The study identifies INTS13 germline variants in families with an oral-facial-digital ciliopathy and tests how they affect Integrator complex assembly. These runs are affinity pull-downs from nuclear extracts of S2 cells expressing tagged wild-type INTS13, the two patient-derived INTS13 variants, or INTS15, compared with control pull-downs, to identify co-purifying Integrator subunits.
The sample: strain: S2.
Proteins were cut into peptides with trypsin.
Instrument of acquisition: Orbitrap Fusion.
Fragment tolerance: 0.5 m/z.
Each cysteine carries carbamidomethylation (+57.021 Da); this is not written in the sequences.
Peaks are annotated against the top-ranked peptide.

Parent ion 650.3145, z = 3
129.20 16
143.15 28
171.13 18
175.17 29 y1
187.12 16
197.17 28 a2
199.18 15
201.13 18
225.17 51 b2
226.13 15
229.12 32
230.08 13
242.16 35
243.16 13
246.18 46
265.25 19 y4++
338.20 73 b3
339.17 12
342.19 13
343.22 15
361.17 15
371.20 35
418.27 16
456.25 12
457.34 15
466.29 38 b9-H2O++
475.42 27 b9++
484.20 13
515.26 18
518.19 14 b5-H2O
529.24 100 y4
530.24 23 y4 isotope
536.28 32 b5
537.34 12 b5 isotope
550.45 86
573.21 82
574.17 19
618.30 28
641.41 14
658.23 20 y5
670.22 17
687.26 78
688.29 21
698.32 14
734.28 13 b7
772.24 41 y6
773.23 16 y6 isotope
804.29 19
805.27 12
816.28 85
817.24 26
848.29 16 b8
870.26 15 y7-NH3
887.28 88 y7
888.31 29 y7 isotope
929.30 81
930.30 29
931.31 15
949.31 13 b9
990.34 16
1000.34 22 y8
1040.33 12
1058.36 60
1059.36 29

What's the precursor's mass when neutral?
Neutral mass: 1947.922 Da; formula: (m/z − 1.00728) × 3.

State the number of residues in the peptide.
It contains 17 residues.

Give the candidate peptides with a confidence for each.
SHLPTPTNTLDNEPQER (99%)

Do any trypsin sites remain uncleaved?
Zero missed sites.

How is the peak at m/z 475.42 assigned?
m/z 475.42 is identified as b9++, representing the first 9 residues (SHLPTPTNT), charge 2+.